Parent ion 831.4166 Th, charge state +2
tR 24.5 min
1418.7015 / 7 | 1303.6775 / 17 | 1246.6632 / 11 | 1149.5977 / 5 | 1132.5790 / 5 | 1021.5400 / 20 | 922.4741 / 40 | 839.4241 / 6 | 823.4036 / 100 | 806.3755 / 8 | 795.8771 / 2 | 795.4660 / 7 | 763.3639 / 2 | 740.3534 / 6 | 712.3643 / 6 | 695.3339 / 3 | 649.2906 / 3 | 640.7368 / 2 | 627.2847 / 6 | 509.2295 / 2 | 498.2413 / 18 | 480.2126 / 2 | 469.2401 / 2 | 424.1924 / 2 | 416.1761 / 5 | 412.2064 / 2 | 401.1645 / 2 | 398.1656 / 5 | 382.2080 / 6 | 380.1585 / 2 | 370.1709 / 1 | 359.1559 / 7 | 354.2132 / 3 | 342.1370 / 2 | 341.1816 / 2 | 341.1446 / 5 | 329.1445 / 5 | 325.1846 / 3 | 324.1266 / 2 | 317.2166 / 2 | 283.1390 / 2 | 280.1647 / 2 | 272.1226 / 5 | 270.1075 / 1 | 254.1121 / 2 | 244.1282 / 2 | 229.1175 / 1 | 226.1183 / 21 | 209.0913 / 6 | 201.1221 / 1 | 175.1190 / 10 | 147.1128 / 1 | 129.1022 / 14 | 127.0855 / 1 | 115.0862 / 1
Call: DKDGPQVVPVEGHER (0.99)
Elemental formula: C70H112N22O25
Theoretical neutral mass: 1660.8169 Da
Intensity explained: 81%
Bonds covered: 10 of 14
Protein match: Tenascin-X (TNXB, P22105)
Protein's organism: Homo sapiens
Labelled peaks:
175.1190  y1
201.1221  internal VE-CO
226.1183  b2-H2O
229.1175  internal VE
244.1282  b2
270.1075  internal DGP
283.1390  internal GPQ
325.1846  internal PQV
341.1446  b3-H2O
359.1559  b3
382.2080  internal GPQV
398.1656  b4-H2O
412.2064  y7²⁺
416.1761  b4
424.1924  y3-NH3
498.2413  y4
627.2847  y5
649.2906  internal PVEGHE
712.3643  a7
740.3534  b7
806.3755  y7-NH3
823.4036  y7
839.4241  b8
922.4741  y8
1021.5400  y9
1132.5790  y10-NH3
1149.5977  y10
1246.6632  y11
1303.6775  y12
1418.7015  y13

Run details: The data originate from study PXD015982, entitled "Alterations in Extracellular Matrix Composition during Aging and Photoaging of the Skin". The sample was taken from Homo sapiens. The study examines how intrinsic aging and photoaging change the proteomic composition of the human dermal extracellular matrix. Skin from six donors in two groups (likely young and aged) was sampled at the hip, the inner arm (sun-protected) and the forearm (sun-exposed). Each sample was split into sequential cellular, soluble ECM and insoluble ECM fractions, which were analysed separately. Conditions of this sample: material: skin, inner arm (sun-protected); extract: cellular fraction (NaCl/CHAPS). Enzymatic digestion was performed using trypsin. Mass spectrometer used: LTQ Orbitrap Velos.